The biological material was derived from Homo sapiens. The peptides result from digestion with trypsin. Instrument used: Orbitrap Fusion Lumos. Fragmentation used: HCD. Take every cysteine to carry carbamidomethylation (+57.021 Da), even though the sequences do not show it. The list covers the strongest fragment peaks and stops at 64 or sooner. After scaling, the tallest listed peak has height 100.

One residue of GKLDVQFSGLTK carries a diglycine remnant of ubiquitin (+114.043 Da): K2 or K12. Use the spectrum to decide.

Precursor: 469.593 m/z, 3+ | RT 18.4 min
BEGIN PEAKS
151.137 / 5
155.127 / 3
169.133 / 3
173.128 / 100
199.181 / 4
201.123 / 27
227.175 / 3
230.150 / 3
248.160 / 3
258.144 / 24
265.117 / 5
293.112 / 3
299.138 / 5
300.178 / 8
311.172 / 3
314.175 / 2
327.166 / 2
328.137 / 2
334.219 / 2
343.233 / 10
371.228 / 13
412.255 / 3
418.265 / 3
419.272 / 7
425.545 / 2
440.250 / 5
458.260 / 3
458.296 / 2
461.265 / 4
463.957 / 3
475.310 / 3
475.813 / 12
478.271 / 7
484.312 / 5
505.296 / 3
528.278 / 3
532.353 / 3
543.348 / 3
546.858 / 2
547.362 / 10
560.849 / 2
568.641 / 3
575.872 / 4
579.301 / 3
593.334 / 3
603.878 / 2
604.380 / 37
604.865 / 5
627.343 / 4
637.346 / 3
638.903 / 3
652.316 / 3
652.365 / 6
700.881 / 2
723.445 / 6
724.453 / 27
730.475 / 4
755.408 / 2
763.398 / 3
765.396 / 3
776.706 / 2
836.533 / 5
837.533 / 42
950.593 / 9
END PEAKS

The modification lies on K2, hence GK[GG]LDVQFSGLTK. Looking at y8++ at 440.250, b5 at 627.343 and y6 at 652.365, the match is with K2, not with K12.

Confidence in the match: 99%
Fragment assignments: 248.160 [y2]; 418.265 [y4]; 505.296 [y5]; 652.365 [y6]; 440.250 [y8++]; 528.278 [b4]; 627.343 [b5]; 314.175 [b5++]; 755.408 [b6]; 230.150 [y2-H2O]; 343.233 [y3-H2O]; 201.123 [y4-NH3++]; 763.398 [y7-NH3]